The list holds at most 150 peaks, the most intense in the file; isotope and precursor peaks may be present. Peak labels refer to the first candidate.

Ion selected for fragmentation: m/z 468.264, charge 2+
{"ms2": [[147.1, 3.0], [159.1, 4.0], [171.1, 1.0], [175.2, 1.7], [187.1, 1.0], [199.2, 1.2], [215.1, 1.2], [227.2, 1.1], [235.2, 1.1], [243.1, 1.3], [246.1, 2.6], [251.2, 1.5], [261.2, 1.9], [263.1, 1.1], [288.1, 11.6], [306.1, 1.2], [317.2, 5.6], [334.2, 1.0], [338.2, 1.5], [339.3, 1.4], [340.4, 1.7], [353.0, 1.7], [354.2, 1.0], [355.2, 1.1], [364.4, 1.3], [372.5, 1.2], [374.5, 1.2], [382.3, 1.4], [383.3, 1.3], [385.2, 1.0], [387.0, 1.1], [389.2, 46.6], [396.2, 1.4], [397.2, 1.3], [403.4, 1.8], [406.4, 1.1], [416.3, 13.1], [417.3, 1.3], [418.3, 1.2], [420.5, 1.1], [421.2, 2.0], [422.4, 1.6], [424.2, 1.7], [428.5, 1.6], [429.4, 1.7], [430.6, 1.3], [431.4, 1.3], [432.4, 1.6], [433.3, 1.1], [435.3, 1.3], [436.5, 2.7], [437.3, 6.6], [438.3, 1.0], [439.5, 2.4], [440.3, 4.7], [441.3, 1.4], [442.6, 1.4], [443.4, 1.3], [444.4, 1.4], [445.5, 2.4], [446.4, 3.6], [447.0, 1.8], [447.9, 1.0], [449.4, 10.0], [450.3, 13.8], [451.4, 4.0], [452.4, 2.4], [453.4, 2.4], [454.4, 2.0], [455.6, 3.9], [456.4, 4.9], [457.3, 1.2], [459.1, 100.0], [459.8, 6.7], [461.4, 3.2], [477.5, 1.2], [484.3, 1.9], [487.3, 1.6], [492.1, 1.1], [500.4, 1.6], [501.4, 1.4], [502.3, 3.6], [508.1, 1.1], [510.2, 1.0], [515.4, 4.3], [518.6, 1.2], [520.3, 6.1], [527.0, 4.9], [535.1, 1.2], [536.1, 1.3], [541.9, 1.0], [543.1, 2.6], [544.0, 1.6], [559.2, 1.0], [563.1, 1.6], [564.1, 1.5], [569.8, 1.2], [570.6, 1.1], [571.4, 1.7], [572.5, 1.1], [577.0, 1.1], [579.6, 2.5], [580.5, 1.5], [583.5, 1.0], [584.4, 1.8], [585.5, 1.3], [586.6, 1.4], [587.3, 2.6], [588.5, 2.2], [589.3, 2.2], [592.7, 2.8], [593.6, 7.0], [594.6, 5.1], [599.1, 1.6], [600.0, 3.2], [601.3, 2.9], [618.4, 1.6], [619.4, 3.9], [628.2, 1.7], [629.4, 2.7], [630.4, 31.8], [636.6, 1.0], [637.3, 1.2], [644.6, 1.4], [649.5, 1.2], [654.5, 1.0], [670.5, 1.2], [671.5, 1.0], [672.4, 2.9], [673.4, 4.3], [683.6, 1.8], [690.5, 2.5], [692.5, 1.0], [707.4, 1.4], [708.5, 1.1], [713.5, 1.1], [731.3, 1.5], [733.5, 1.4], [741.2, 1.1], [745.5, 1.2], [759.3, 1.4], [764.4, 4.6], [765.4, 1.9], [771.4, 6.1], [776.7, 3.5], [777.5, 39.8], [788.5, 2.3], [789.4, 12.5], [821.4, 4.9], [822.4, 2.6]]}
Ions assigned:
* 147.1 = y1
* 246.1 = y2
* 317.2 = y3
* 416.3 = y4
* 515.4 = y5
* 630.4 = y6
* 777.5 = y7
* 389.2 = y7^2
* 159.1 = b2
* 520.3 = b5
* 619.4 = b6
* 690.5 = b7
* 789.4 = b8
* 288.1 = b3-18
* 502.3 = b5-18
* 601.3 = b6-18
* 672.4 = b7-18
* 673.4 = b7-17
* 771.4 = b8-18
* 459.1 = p-18^2
* 417.3 = y4 M+1
ID: GTFN[Deamidated]VVAVK
How sure: 99%
Runners-up: none found
Explained intensity: 54% | Cleavages seen: 7 of 8 | Order not fixed by the main ion series: G1-T2

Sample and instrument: Synthetic consortia of gut-derived bacteria were grown as single cultures, pairwise cultures and four-member communities in YCFA medium with wheat straw fiber or fructose as the carbon source. Proteomes of cell pellets and supernatants were profiled to test how community partners, versus carbon source, shape each species' protein abundance and functional overlap. Sample details: medium: YCFA medium. The proteins were cleaved with trypsin. MS2 fragmentation method: CID. The fragment scans are low resolution (about ±0.5 m/z).